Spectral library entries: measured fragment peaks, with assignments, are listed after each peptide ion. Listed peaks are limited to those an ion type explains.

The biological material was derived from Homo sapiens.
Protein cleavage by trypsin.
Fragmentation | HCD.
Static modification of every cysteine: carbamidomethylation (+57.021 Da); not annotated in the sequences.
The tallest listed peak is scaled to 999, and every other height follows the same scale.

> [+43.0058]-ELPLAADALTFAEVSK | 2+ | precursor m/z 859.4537
173.06:999 (b1)
282.18:888 (int PLA)
468.25:520 (int PLAAD)
286.14:485 (b2)
1222.60:478 (y12)
383.19:412 (b3)
234.14:374 (y2)
353.22:320 (int PLAA)
1151.56:310 (y11)
462.26:275 (y4)
539.28:235 (int PLAADA)
333.21:234 (y3)
781.40:228 (y7)
965.51:226 (y9)
680.35:217 (y6)
145.06:209 (a1)
1204.59:201 (y12-H2O)
533.29:188 (y5)
1080.53:187 (y10)
1133.56:184 (y11-H2O)
147.11:184 (y1)
120.08:178 (immonium F)
129.10:173 (y1-H2O)
1062.52:172 (y10-H2O)
894.48:169 (y8)
567.31:163 (b5)
496.27:155 (b4)
1167.58:114 (b11-H2O)
824.40:111 (b8)
130.09:107 (y1-NH3)
395.26:107 (int LPLA)
716.88:100 (y14++)
662.34:85 (y6-H2O)
444.24:83 (y4-H2O)
Probability correct: 99%

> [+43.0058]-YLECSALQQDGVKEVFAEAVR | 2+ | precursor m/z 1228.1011
1204.67:999 (y11)
1575.81:881 (y14)
1447.75:866 (y13)
449.20:700 (b3)
1319.69:666 (y12)
320.16:663 (b2)
1048.58:615 (y9)
1688.89:556 (y15)
920.48:495 (y8)
207.08:460 (b1)
692.37:448 (y6)
791.44:422 (y7)
345.22:367 (y3)
175.12:366 (y1)
1558.79:343 (y14-NH3)
545.30:328 (y5)
749.29:299 (b6-H2O)
1430.72:297 (y13-NH3)
179.08:260 (a1)
1004.00:259 (y18++)
1846.97:247 (y17)
319.11:225 (int CSA)
1759.93:224 (y16)
844.95:213 (y15++)
609.23:208 (b4)
1068.52:201 (y19++)
779.90:170 (y14-NH3++)
474.27:167 (y4)
1219.59:157 (prec-NH3++)
1125.06:154 (y20++)
403.16:153 (int LEC)
1557.80:149 (y14-H2O)
301.10:148 (int CSA-H2O)
243.13:127 (int LE)
1147.65:124 (y10)
290.08:119 (int EC)
136.08:112 (immonium Y)
924.49:111 (y17++ iso1)
448.15:101 (int ECSA)
274.19:91 (y2)
923.98:88 (y17++)
133.04:87 (immonium C(cam))
880.47:82 (y16++)
788.41:82 (y14++)
377.11:77 (int ECS)
Probability correct: 99%

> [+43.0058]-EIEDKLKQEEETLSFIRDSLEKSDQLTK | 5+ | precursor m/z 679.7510
173.06:999 (b1)
129.10:873 (y1-H2O)
883.97:508 (y15++)
215.14:448 (int TL)
691.36:434 (y6)
145.06:372 (a1)
147.11:284 (y1)
248.16:284 (y2)
676.74:236 (prec-NH3^5 iso2)
940.51:229 (y16++)
991.53:215 (y17++ iso1)
875.46:192 (y22+++)
676.34:182 (prec-NH3^5)
489.30:172 (y4)
819.45:152 (y7)
840.96:152 (y14++ iso1)
1056.05:151 (y18++ iso1)
197.13:147 (int TL-H2O)
243.13:147 (int IE)
991.03:143 (y17++)
486.26:142 (int IEDK)
574.81:137 (y10++)
187.14:137 (int TL-CO)
948.49:134 (y8)
286.14:134 (b2)
676.54:127 (prec-NH3^5 iso1)
840.45:124 (y14++)
410.23:124 (y7++)
120.08:123 (immonium F)
130.09:122 (y1-NH3)
676.95:116 (prec-NH3^5 iso3)
604.33:114 (y5)
673.34:100 (y6-H2O)
1055.55:100 (y18++)
771.39:96 (b6)
754.36:95 (b6-NH3)
Probability correct: 99%

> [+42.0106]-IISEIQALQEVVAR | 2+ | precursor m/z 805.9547
1013.57:999 (y9)
885.51:741 (y8)
467.25:707 (b4-H2O)
1126.66:598 (y10)
814.47:554 (y7)
269.18:487 (b2)
701.39:472 (y6)
338.21:469 (b3-H2O)
485.26:349 (b4)
598.34:342 (b5)
797.44:326 (b7)
345.22:318 (y3)
246.15:313 (y2)
1342.72:272 (y12)
312.15:246 (int ISE-H2O)
444.29:212 (y4)
573.33:207 (y5)
996.55:181 (y9-NH3)
1255.70:179 (y11)
175.12:175 (y1)
330.16:130 (int ISE)
217.08:126 (int SE)
183.11:116 (int IS-H2O)
356.22:107 (b3)
242.15:41 (int IQ)
201.12:40 (int IS)
995.57:36 (y9-H2O)
313.19:35 (int IQA)
199.07:32 (int SE-H2O)
498.28:31 (y9-H2O++)
128.11:29 (a1)
156.10:28 (b1)
683.37:27 (y6-H2O)
684.36:27 (y6-NH3)
458.22:26 (int SEIQ)
Probability correct: 99%

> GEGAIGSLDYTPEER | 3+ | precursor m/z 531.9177
530.26:999 (y4)
136.08:506 (immonium Y)
265.63:390 (y4++)
304.16:269 (y2)
631.30:245 (y5)
159.08:188 (a2)
909.39:183 (y7)
794.36:159 (y6)
244.09:157 (b3)
187.07:149 (b2)
201.12:129 (int SL)
315.13:125 (b4)
287.13:114 (y2-NH3)
433.20:114 (y3)
102.06:105 (immonium E)
175.12:102 (y1)
258.14:80 (int IGS)
800.37:76 (b9)
373.17:73 (int GSLD)
229.12:66 (int LD)
173.13:42 (int SL-CO)
891.38:40 (y7-H2O)
240.13:39 (int IGS-H2O)
199.11:39 (int TP)
129.07:39 (int GA)
428.21:38 (b5)
400.22:37 (a5)
513.23:36 (y4-NH3)
776.35:36 (y6-H2O)
227.10:34 (int PE)
316.16:34 (y5++)
554.26:33 (b7-H2O)
297.12:33 (b4-H2O)
242.15:30 (int GAI)
265.12:28 (int YT)
546.25:28 (y9-H2O++)
572.27:26 (b7)
Probability correct: 99%